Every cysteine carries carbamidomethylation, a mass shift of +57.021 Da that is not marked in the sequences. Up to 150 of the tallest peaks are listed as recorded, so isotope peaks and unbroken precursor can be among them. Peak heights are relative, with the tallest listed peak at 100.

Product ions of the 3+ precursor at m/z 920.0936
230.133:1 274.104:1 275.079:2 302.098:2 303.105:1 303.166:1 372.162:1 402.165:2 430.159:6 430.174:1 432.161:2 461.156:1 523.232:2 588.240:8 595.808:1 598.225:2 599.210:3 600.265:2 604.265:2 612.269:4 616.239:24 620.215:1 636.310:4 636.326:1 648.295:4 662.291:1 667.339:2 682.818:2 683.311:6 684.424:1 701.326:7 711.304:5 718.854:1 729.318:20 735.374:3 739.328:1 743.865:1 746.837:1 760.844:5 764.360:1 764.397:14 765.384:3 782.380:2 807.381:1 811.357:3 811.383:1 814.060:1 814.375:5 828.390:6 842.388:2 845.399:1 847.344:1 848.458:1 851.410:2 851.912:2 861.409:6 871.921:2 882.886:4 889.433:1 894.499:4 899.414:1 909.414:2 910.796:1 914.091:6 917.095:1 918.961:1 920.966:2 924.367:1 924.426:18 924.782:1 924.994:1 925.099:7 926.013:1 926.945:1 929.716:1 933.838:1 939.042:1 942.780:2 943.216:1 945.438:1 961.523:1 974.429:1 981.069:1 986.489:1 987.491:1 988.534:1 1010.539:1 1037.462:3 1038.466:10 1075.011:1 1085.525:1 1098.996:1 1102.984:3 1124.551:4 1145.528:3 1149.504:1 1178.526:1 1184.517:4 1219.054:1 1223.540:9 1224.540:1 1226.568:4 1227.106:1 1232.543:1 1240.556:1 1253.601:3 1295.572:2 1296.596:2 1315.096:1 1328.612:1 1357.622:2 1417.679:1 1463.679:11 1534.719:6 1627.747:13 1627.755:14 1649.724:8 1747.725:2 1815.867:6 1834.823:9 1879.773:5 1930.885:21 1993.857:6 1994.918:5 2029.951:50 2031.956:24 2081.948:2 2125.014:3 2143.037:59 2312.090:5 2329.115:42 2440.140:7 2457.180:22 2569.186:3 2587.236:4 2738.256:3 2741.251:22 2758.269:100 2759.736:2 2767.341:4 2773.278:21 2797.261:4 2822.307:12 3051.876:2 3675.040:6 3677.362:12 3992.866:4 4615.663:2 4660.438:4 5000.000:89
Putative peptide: DGEQWIVDNGHLVAWNCPYSIER, 0.99
Mods: only the fixed ones
Cleavages seen: 14 of 22
Residues the ladder does not order: D1-E3, G10-L12, Y19-R23
Assigned peaks:
y5: 667.339
y6: 764.397
y7: 924.426
y8: 1038.466
y10: 1295.572
y10(2+): 648.295
y14(2+): 851.410
y15: 1815.867
y16: 1930.885
y17: 2029.951
y18: 2143.037
y19: 2329.115
y20: 2457.180
b3: 302.098
b4: 430.159
b5: 616.239
b6: 729.318
b7: 828.390
b12(2+): 682.818
b13: 1463.679
b14: 1534.719
b16: 1834.823
y9-NH3(2+): 604.265
y13-NH3: 1627.755
y13-NH3(2+): 814.375
y15-H2O(2+): 899.414
y18-H2O: 2125.014
y19-NH3: 2312.090
y20-NH3: 2440.140
y21-NH3: 2569.186
b5-H2O: 598.225
b5-NH3: 599.210
b6-H2O: 711.304
b7-NH3: 811.357
b15-H2O(2+): 851.912
b16-NH3(2+): 909.414
b18-H2O(2+): 1037.462
b21-H2O(2+): 1219.054
a3: 274.104
a5: 588.240
a6: 701.326
p-H2O(3+): 914.091
p: 2758.269
int NC: 275.079
int WNC: 461.156

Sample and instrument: Sample source (organism): Adineta vaga. Experimental condition: material: whole animal soluble protein extract. Enzyme: trypsin. Which instrument? timsTOF Pro.